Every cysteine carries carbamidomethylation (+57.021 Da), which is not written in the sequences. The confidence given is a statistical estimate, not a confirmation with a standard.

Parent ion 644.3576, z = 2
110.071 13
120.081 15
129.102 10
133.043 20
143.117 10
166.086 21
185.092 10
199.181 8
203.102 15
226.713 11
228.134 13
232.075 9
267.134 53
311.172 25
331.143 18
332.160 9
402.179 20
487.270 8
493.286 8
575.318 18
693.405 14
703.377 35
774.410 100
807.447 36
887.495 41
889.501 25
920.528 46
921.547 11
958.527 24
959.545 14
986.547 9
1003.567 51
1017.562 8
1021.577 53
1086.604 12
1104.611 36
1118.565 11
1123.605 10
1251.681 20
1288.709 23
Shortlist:
#1 KHNLTVNLTTF: confident, 99%
Mods: none; Precursor error: +1.8 ppm; Intensity explained: 39%; Backbone bonds with an ion: 6 of 10; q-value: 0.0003; Source protein: Ubiquitin carboxyl-terminal hydrolase 20 (USP20, Q9Y2K6)
Peak labels:
| m/z | ion |
|---|---|
| 110.071 | immonium H |
| 120.081 | immonium F |
| 166.086 | y_1+ |
| 267.134 | y_2+ |
| 493.286 | b_4+ |
| 693.405 | b_6+ |
| 807.447 | b_7+ |
| 920.528 | b_8+ |
| 1003.567 | b_9-H2O+ |
| 1021.577 | b_9+ |
| 1104.611 | b_10-H2O+ |

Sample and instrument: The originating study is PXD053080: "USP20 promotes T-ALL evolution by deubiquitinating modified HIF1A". Sample: Homo sapiens. Enzymatic digestion was performed using trypsin. Spectra from Orbitrap Exploris 480. Peaks come from MaxQuant's processed lists, in which most multiply charged fragments are given as 1+.